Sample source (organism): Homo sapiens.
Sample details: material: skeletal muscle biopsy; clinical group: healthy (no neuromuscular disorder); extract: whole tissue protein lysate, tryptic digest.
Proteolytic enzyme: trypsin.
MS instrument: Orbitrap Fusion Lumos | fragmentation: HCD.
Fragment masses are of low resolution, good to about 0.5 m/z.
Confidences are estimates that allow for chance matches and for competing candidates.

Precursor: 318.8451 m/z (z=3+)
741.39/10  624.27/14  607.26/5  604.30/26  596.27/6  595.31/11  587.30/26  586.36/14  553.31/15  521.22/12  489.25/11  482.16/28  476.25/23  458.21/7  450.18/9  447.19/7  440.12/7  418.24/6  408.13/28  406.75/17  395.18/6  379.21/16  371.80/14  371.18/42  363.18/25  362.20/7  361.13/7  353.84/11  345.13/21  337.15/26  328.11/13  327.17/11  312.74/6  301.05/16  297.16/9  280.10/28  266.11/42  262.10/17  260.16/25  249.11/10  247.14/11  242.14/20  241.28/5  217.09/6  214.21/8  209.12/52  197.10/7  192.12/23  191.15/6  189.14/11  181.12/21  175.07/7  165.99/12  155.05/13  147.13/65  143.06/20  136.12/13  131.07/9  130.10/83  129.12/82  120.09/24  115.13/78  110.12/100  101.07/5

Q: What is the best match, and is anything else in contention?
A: AAAHQLCLK
Confidence: very high

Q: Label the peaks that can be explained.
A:
imm(H): 110.12
y1-NH3: 130.10
y1-H2O: 129.12
a2: 115.13
y1: 147.13
y6^2: 371.18
y5-NH3: 587.30
y5: 604.30
y3: 363.18
y2: 260.16
y4: 476.25
y3-H2O: 345.13
y2-H2O: 242.14
b2: 143.06
y7^2: 406.75
y6: 741.39
b6^2: 297.16
b3: 214.21